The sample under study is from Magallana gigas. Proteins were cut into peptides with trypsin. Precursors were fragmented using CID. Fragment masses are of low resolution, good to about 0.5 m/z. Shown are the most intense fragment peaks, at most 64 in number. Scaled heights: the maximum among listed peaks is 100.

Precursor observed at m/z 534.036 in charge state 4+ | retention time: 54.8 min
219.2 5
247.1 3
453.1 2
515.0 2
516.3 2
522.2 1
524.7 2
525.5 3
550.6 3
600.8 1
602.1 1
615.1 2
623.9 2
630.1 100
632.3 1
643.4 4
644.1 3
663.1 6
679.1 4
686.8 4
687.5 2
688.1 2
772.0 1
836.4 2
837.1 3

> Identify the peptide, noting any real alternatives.
FVSKEGEAGEAIVAIAEREK, high

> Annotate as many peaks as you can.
[(630.1, "y18(3+)"), (219.2, "a2"), (679.1, "y13(2+)"), (643.4, "y12(2+)"), (247.1, "b2"), (550.6, "y10(2+)")]

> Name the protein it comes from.
UspA domain-containing protein (A0A8W8MRT0), residues 87 to 106.